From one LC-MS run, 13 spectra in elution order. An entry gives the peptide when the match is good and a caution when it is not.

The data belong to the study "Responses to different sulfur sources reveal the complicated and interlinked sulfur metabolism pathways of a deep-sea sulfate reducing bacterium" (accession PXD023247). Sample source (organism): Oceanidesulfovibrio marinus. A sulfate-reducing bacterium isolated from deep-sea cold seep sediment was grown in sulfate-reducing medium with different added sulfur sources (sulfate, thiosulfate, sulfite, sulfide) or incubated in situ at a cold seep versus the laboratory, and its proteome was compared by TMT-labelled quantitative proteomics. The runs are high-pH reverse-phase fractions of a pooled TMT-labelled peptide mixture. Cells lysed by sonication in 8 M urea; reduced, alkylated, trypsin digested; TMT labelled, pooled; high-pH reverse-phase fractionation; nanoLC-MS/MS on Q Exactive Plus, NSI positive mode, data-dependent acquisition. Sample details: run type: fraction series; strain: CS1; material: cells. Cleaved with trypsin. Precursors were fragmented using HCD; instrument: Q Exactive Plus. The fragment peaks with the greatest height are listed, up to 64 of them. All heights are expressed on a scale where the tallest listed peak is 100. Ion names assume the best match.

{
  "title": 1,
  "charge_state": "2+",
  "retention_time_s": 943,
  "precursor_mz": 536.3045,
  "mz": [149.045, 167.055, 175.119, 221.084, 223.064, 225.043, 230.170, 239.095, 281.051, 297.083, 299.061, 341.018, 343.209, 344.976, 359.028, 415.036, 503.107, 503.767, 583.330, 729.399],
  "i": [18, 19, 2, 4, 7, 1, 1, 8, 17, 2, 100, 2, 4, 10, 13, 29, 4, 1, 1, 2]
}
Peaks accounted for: {"y1": 175.12, "y3": 343.21, "b5": 729.40, "cleaved tag": 230.17}
Call: [+229.1629]-AELAN[+0.9840]APR [35%]
Precursor neutral mass: 1070.594 Da

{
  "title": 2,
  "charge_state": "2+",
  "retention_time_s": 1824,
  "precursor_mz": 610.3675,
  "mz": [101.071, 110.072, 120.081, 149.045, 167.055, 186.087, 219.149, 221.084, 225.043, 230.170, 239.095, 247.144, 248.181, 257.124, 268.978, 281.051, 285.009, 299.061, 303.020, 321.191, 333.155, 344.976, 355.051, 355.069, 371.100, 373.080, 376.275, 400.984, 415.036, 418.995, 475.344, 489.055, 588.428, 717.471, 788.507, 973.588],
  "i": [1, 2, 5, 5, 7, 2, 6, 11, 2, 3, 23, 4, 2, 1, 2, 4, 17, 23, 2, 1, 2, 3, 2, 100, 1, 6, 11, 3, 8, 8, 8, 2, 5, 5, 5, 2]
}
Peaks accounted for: {"y1": 376.28, "y2": 475.34, "y3": 588.43, "y4": 717.47, "y5": 788.51, "y7": 973.59, "b2": 247.14, "a2": 219.15, "immonium Q": 101.07, "immonium F": 120.08, "cleaved tag": 230.17}
Call: VFGQAELVK[+229.1629] [99%]
Molecular formula: C54[13C]4H95N12[15N]O15; Monoisotopic mass: 1218.7175 Da; Bonds covered: 6 of 8; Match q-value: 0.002; Source protein: Aspartate--tRNA(Asp/Asn) ligase (aspS, A0A6P1ZJT6); Precursor neutral mass: 1218.720 Da

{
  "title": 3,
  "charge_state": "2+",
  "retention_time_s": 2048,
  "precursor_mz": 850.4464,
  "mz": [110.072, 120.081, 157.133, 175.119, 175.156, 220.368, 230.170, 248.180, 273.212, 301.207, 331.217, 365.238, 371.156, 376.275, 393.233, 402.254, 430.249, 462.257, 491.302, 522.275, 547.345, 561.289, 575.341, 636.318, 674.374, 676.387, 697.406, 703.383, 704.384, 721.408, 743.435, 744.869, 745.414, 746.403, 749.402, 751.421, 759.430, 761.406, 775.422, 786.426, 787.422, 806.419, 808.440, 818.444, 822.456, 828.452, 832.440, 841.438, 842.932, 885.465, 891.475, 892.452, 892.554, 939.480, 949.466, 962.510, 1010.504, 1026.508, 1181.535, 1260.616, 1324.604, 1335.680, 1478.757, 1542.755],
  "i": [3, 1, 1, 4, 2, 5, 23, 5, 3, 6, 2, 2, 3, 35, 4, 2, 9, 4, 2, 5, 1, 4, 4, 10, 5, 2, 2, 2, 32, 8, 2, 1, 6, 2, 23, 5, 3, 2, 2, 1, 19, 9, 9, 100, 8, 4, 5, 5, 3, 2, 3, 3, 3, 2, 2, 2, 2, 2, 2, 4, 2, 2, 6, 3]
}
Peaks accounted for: {"y1": 376.28, "y2": 491.30, "y4": 751.42, "y5": 808.44, "y7": 1026.51, "b1": 301.21, "b2": 430.25, "b3": 561.29, "b4": 674.37, "b5": 745.41, "b6": 892.45, "b7": 949.47, "b10": 1324.60, "y6-CH4SO": 891.48, "y7-CH4SO": 962.51, "y10-CH4SO": 1335.68, "b6-CH4SO": 828.45, "b7-CH4SO": 885.47, "b10-CH4SO": 1260.62, "a1": 273.21, "a2": 402.25, "p-CH4SO++": 818.44, "p-H2O++": 841.44, "cleaved tag": 230.17}
Call: [+229.1629]-AEMLAM[+15.9949]GPYDK[+229.1629] [99%]
Molecular formula: C69[13C]8H124N14[15N]2O22S2; Monoisotopic mass: 1698.8727 Da; Bonds covered: 9 of 10; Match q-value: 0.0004; Source protein: OmpA-like domain-containing protein (DQK91_12675, A0A6P1ZG84); Precursor neutral mass: 1698.878 Da; Peptide ends: one end was not made by the enzyme

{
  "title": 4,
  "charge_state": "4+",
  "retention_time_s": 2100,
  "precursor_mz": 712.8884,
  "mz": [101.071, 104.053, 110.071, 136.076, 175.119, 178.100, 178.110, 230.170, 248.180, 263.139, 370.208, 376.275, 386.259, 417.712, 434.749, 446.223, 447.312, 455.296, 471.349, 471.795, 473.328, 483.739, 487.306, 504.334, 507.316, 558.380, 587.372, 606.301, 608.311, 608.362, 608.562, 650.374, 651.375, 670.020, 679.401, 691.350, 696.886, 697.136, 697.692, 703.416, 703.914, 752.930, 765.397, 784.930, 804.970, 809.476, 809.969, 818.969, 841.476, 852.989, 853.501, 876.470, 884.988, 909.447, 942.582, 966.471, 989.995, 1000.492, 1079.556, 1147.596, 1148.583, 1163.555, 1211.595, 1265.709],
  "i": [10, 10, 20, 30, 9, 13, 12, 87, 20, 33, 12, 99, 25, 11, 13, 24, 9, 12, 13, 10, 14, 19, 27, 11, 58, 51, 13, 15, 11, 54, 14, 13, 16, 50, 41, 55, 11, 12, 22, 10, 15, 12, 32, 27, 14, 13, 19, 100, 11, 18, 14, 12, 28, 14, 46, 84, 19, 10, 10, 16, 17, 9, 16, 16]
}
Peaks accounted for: {"y1": 376.28, "y2": 507.32, "y3": 608.36, "y4": 679.40, "y9": 1211.60, "y9++": 606.30, "y10++": 784.93, "y11++": 841.48, "y12++": 884.99, "b2": 386.26, "b3": 487.31, "b4": 650.37, "b5": 765.40, "b7": 909.45, "b8": 966.47, "b9": 1079.56, "b12++": 818.97, "y9-CH4SO": 1147.60, "y10-CH4SO++": 752.93, "y11-CH4SO++": 809.48, "y12-CH4SO++": 852.99, "y12-NH3++": 876.47, "b10-H2O": 1148.58, "b12-H2O++": 809.97, "internal LK[+229.1629]": 471.35, "internal SLK[+229.1629]": 558.38, "immonium M": 104.05, "immonium Y": 136.08, "cleaved tag": 230.17, "b4 isotope": 651.38}
Call: [+229.1629]-GVTYDSGGLSLK[+229.1629]PSNSM[+15.9949]ATMK[+229.1629] selected as M+1 [98%]
Molecular formula: C114[13C]12H210N27[15N]3O39S2; Monoisotopic mass: 2846.5127 Da; Bonds covered: 14 of 20; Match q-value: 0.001; Source protein: Probable cytosol aminopeptidase (pepA, A0ABX6NJZ2); Precursor neutral mass: 2847.524 Da (M+1 peak)

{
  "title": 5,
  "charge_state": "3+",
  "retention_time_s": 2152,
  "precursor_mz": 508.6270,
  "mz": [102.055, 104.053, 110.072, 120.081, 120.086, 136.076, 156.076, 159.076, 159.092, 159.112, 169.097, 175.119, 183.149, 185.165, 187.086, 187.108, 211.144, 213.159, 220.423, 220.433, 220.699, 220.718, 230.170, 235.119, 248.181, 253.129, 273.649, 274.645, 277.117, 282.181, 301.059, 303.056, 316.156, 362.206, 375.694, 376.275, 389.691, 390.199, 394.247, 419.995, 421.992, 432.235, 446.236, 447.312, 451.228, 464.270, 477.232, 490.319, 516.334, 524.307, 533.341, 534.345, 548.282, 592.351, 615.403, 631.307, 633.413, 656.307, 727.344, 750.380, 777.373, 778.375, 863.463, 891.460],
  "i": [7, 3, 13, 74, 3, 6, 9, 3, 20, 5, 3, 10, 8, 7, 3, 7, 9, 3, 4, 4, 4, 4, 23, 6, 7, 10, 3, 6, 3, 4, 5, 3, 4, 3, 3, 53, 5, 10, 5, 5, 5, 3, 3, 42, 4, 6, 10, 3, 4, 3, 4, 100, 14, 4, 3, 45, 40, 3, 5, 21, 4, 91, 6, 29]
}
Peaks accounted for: {"y1": 376.28, "y2": 447.31, "y3": 534.35, "y4": 633.41, "b1": 390.20, "b2": 477.23, "b4": 631.31, "b5": 778.38, "b6": 891.46, "y3-H2O": 516.33, "y4-H2O": 615.40, "a1": 362.21, "a5": 750.38, "a6": 863.46, "internal SA": 159.08, "internal VS-CO": 159.11, "internal VS-H2O": 169.10, "internal IV-CO": 185.17, "internal VS": 187.11, "internal IV": 213.16, "immonium F": 120.08, "cleaved tag": 230.17}
Call: [+229.1629]-C[+57.0215]SPGFIVSAK[+229.1629] [99%]
Molecular formula: C63[13C]8H116N14[15N]2O18S; Monoisotopic mass: 1522.8583 Da; Bonds covered: 8 of 9; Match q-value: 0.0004; Precursor neutral mass: 1522.859 Da; Peptide ends: one end was not made by the enzyme

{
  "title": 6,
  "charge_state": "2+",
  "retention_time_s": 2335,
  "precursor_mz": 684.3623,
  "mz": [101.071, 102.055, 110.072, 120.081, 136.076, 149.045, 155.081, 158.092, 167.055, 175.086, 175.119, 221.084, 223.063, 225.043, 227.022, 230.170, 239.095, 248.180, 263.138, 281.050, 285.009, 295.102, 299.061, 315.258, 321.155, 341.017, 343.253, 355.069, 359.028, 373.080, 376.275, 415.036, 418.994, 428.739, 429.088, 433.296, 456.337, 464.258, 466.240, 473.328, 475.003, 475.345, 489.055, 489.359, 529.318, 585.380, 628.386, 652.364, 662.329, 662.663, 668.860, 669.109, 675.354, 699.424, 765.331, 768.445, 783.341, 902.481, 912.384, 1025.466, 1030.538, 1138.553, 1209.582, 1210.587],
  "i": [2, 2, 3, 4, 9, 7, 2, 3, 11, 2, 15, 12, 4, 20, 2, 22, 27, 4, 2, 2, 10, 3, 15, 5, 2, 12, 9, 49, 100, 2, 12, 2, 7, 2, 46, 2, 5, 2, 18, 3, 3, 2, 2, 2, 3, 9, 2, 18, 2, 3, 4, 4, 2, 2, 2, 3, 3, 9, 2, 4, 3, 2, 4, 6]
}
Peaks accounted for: {"y1": 175.12, "y3": 466.24, "y5": 783.34, "y6": 912.38, "y7": 1025.47, "b1": 343.25, "b2": 456.34, "b3": 585.38, "b5": 902.48, "b6": 1030.54, "y1-NH3": 158.09, "y2-NH3": 321.16, "y5-H2O": 765.33, "a1": 315.26, "p-H2O++": 675.35, "immonium Q": 101.07, "immonium E": 102.06, "immonium Y": 136.08, "cleaved tag": 230.17}
Call: [+229.1629]-LIEW[+15.9949]DQYR [75%]
Precursor neutral mass: 1366.710 Da

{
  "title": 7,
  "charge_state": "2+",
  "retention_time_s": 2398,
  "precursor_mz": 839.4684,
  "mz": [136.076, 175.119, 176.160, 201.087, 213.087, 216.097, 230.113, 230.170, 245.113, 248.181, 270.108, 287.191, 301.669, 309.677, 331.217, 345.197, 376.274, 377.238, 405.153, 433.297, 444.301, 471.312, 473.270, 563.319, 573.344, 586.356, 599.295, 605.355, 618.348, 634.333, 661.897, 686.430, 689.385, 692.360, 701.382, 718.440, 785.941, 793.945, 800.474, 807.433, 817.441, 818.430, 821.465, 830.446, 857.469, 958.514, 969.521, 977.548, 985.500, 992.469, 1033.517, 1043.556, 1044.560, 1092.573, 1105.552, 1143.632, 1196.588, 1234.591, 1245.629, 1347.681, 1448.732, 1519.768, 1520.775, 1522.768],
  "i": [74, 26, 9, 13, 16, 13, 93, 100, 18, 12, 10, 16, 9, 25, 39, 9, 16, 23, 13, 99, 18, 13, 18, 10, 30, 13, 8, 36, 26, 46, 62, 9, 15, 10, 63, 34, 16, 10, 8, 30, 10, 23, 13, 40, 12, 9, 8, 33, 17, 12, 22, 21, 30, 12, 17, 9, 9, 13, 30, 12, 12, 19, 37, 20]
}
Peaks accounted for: {"y1": 376.27, "y2": 433.30, "y6": 821.47, "y8": 977.55, "y9": 1092.57, "b1": 287.19, "b2": 473.27, "b3": 586.36, "b4": 701.38, "b6": 857.47, "b7": 958.51, "b10": 1245.63, "cleaved tag": 230.17}
Call: [+229.1629]-GWLDGVTTADGK[+229.1629] [99%]
Molecular formula: C69[13C]8H122N16[15N]2O23; Monoisotopic mass: 1676.9139 Da; Bonds covered: 8 of 11; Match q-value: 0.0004; Precursor neutral mass: 1676.922 Da

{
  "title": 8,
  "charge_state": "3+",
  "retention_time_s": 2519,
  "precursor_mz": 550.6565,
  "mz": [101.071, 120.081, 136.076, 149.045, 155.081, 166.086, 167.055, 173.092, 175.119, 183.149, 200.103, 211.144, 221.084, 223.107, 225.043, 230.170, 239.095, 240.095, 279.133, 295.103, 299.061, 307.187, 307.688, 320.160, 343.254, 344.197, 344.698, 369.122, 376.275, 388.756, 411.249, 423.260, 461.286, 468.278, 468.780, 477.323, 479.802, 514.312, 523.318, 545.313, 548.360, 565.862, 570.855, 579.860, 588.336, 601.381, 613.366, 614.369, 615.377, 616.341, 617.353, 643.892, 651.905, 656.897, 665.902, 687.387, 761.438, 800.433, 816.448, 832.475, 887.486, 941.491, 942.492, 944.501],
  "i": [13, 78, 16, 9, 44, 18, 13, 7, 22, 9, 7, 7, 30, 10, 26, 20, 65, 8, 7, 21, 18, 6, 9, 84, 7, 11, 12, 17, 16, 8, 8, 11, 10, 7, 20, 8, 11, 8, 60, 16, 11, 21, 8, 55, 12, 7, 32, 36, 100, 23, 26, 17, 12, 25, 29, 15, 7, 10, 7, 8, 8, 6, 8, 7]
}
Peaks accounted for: {"y1": 166.09, "y2": 223.11, "y3": 320.16, "b3++": 423.26, "b4++": 479.80, "b5++": 523.32, "b6++": 579.86, "b7++": 615.38, "b8++": 665.90, "b5-H2O++": 514.31, "b6-H2O++": 570.86, "b8-H2O++": 656.90, "immonium F": 120.08, "cleaved tag": 230.17}
Call: [+229.1629]-EK[+229.1629]EISIATPGF [99%]
Molecular formula: C70[13C]8H126N14[15N]2O22; Monoisotopic mass: 1648.9442 Da; Bonds covered: 8 of 10; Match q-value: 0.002; Source protein: Tripartite tricarboxylate transporter substrate binding protein (DQK91_02585, A0A6P1ZQS4); Precursor neutral mass: 1648.948 Da; Peptide ends: one end was not made by the enzyme

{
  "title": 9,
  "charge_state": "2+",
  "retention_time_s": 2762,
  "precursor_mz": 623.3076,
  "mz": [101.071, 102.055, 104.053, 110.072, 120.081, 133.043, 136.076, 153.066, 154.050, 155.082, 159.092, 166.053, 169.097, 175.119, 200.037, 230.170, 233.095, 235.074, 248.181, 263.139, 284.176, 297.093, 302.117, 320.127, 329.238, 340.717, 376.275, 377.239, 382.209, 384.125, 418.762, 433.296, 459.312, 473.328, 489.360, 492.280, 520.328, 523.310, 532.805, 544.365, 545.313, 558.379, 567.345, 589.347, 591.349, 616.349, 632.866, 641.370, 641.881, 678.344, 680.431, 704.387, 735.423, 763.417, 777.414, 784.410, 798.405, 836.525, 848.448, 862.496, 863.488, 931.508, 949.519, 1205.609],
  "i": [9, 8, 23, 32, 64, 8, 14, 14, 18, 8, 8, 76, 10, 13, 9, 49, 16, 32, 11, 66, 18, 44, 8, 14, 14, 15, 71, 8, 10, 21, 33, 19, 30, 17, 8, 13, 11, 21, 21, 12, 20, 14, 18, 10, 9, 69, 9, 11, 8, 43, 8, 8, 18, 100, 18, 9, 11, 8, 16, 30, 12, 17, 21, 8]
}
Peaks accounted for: {"y1": 166.05, "y2": 297.09, "y3": 384.13, "b1": 329.24, "b3": 545.31, "b4": 616.35, "b5": 763.42, "b7": 949.52, "y2-CH4SO": 233.10, "y3-CH4SO": 320.13, "b7-H2O": 931.51, "a5": 735.42, "immonium E": 102.06, "immonium M": 104.05, "immonium F": 120.08, "cleaved tag": 230.17}
Call: [+229.1629]-VSEAFVSMM[+15.9949] [98%]
Molecular formula: C51[13C]4H89N10[15N]O17S2; Monoisotopic mass: 1244.5984 Da; Bonds covered: 7 of 8; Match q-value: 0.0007; Source protein: ABC transporter substrate-binding protein (DQK91_19555, A0A6P1ZEQ2); Precursor neutral mass: 1244.601 Da; Peptide ends: one end was not made by the enzyme

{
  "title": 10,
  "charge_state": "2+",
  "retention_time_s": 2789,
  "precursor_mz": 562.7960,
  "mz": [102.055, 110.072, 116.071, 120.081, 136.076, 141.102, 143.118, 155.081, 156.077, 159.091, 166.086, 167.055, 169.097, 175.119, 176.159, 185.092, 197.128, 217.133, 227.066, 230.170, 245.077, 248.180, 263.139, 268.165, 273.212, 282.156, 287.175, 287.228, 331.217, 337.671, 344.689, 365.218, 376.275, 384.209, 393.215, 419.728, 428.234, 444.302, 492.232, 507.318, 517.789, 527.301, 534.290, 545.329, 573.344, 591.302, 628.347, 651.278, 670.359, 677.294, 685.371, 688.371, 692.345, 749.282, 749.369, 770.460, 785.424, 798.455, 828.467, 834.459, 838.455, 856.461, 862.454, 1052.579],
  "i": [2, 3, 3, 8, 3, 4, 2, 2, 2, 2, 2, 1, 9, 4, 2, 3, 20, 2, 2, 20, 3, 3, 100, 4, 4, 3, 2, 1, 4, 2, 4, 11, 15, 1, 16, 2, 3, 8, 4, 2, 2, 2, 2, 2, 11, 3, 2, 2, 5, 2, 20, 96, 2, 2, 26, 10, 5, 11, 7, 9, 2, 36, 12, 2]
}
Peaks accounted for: {"y1": 166.09, "y2": 263.14, "y5": 534.29, "b2": 492.23, "b3": 591.30, "b4": 692.35, "b5": 749.37, "b6": 862.45, "b2-CH4SO": 428.23, "b3-CH4SO": 527.30, "b4-CH4SO": 628.35, "b5-CH4SO": 685.37, "b6-CH4SO": 798.46, "a6": 834.46, "internal GIP": 268.17, "immonium F": 120.08, "cleaved tag": 230.17}
Call: [+229.1629]-M[+15.9949]DVTGIPF [99%]
Molecular formula: C48[13C]4H82N9[15N]O15S; Monoisotopic mass: 1123.5786 Da; Bonds covered: 6 of 7; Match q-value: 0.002; Precursor neutral mass: 1123.577 Da; Peptide ends: one end was not made by the enzyme

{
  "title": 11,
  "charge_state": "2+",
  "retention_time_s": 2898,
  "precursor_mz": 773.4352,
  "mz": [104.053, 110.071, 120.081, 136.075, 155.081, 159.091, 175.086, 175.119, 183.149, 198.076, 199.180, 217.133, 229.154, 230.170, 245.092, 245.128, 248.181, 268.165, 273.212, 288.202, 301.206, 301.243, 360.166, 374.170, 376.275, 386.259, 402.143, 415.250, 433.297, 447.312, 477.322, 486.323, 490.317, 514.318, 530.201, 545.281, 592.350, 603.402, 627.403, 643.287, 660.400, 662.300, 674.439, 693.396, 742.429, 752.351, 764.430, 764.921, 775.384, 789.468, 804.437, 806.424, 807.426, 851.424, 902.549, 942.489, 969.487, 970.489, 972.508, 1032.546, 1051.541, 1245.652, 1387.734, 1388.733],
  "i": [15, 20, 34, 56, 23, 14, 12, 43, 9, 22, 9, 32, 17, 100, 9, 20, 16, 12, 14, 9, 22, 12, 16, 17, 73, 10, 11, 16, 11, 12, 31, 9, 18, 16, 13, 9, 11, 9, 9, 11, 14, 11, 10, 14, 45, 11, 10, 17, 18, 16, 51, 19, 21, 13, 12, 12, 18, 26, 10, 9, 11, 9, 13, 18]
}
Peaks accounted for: {"y1": 175.12, "y6": 804.44, "y8": 1032.55, "y10": 1245.65, "b1": 301.21, "b2": 415.25, "b3": 514.32, "b4": 627.40, "b5": 742.43, "y2-NH3": 360.17, "a1": 273.21, "a3": 486.32, "p-H2O++": 764.43, "p-NH3++": 764.92, "immonium W": 159.09, "cleaved tag": 230.17}
Call: [+229.1629]-ANVLDVSQLW[+15.9949]R [70%]
Precursor neutral mass: 1544.856 Da

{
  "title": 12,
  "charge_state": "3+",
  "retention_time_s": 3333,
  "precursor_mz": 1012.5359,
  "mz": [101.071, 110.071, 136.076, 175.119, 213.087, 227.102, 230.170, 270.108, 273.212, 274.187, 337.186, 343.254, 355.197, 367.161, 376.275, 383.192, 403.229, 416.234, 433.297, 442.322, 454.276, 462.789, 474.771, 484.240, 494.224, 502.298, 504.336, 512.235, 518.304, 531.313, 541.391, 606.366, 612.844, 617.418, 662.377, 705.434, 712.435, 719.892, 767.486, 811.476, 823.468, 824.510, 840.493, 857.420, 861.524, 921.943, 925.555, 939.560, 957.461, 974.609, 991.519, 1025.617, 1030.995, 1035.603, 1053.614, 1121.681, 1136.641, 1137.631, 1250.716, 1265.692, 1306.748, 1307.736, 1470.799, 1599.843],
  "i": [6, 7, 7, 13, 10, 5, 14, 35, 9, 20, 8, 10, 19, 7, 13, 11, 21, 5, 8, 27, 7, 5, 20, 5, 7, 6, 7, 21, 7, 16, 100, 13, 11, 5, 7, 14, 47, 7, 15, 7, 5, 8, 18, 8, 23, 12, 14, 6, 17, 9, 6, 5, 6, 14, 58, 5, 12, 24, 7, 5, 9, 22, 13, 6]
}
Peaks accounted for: {"y1": 376.28, "y3": 606.37, "y4": 705.43, "y6": 861.52, "y7": 974.61, "y8": 1121.68, "b1": 343.25, "b5": 811.48, "b6++": 474.77, "b7++": 531.31, "b8++": 612.84, "b9++": 662.38, "b10++": 719.89, "b12++": 857.42, "b13++": 921.94, "b14++": 957.46, "b15++": 1031.00, "immonium H": 110.07, "immonium Y": 136.08, "cleaved tag": 230.17}
Call: [+229.1629]-LEPIEHLYVDC[+57.0215]DEAFLGVVTEK[+229.1629] selected as M+1 [99%]
Molecular formula: C132[13C]8H218N28[15N]2O42S; Monoisotopic mass: 3033.5775 Da; Bonds covered: 15 of 21; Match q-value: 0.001; Source protein: Large ribosomal subunit assembly factor BipA (typA, A0A6P1ZH34); Precursor neutral mass: 3034.586 Da (M+1 peak)

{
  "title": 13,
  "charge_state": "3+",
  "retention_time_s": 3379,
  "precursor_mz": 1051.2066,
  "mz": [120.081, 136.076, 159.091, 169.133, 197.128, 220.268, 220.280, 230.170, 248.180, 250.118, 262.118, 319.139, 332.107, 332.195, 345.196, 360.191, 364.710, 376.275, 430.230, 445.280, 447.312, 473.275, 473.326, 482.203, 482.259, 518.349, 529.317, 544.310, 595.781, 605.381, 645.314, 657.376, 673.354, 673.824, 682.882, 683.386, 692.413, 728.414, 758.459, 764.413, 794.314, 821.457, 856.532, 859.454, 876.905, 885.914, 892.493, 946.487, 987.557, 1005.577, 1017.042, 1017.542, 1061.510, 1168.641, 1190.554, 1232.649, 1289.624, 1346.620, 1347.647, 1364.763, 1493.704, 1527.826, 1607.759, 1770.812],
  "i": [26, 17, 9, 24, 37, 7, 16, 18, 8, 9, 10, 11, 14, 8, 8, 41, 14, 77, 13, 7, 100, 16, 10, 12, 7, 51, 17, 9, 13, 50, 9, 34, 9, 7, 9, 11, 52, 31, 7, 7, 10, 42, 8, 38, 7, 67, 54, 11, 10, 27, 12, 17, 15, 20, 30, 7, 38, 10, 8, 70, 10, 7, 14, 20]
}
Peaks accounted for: {"y1": 376.28, "y2": 447.31, "y3": 518.35, "y4": 605.38, "y5": 692.41, "y6": 821.46, "y7": 892.49, "y8": 1005.58, "y9": 1168.64, "b1": 345.20, "b3": 529.32, "b4": 657.38, "b5": 728.41, "b6": 859.45, "b7": 946.49, "b8": 1061.51, "b9": 1190.55, "b10": 1289.62, "b12": 1493.70, "b13": 1607.76, "b14": 1770.81, "y8-H2O": 987.56, "internal FN": 262.12, "internal GFN": 319.14, "internal SDE": 332.11, "internal GFNY": 482.20, "immonium F": 120.08, "immonium Y": 136.08, "cleaved tag": 230.17}
Call: [+229.1629]-DALQAMSDEVGFNYP[+15.9949]VYLAESSAAK[+229.1629] selected as M+1 [90%]
Molecular formula: C134[13C]8H218N30[15N]2O46S; Monoisotopic mass: 3149.5633 Da; Bonds covered: 21 of 24; Source protein: TlpA family protein disulfide reductase (DQK91_07265, A0A6P1ZIT4); Precursor neutral mass: 3150.598 Da (M+1 peak)